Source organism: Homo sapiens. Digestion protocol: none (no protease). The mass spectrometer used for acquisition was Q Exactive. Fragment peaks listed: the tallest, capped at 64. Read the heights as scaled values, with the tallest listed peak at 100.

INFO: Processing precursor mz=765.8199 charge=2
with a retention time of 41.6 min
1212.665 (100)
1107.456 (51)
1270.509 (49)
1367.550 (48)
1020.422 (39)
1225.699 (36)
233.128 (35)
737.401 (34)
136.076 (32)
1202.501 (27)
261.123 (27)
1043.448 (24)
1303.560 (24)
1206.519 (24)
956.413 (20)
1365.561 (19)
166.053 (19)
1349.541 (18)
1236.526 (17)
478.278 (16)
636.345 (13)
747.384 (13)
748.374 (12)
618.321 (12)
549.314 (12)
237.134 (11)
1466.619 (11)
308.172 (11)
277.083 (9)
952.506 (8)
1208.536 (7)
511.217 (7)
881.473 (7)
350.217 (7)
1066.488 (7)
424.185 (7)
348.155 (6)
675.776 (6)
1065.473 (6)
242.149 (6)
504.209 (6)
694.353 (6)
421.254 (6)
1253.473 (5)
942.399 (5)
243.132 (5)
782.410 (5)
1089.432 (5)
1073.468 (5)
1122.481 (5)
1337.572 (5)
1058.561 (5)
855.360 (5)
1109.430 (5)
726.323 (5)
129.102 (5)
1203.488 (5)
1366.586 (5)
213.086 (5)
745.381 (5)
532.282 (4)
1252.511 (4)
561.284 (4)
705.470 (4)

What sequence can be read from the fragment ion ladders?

For precursor m/z 765.8199 and charge 2+: neutral mass 1529.625 Da.

From a start of water plus a proton (19.018), the y ions read from the C-terminal end:
y1 166.053: +147.035 = M(+15.99)
y(n) 1020.422: +854.369 = unidentified residues
y(n) 1107.456: +87.034 = S
y(n) 1270.509: +163.053 = Y
y(n) 1367.550: +97.041 = P
Intact peptide (MH+) less the final y ion: 163.08 = Y

b ions, from the N-terminus, starting at a proton (1.007):
b2 261.123: +260.116 = a gap (could be L/I + M(+15.99), or P + Y, in either order)
b3 424.185: +163.062 = Y
b4 511.217: +87.032 = S
b(n) 1065.473: +554.256 = unidentified residues
b(n) 1122.481: +57.008 = G
b(n) 1236.526: +114.045 = N
b(n) 1365.561: +129.035 = E
From the last b ion up to MH+ less water: 147.06 = M(+15.99)

These steps get as far as YPYS{554.256}GNEM(+15.99), leaving the gaps open.

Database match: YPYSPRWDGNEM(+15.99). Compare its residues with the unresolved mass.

554.256 = PRWD (calculated 554.260)
Calculated mass 1529.625 Da; observed 1529.625 Da.

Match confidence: 0.99
Ion assignments:
mz,ion
136.076,immonium Y
166.053,y1
233.128,a2
261.123,b2
277.083,y2-H2O
348.155,PYS internal
424.185,b3
511.217,b4
675.776,y11-NH3++
726.323,PRWDGN internal
956.413,y8-CH4SO
1020.422,y8
1043.448,y9-CH4SO
1065.473,b8
1089.432,y9-H2O
1107.456,y9
1122.481,b9
1206.519,y10-CH4SO
1208.536,a10
1236.526,b10
1252.511,y10-H2O
1253.473,y10-NH3
1270.509,y10
1303.560,y11-CH4SO
1349.541,y11-H2O
1365.561,b11
1367.550,y11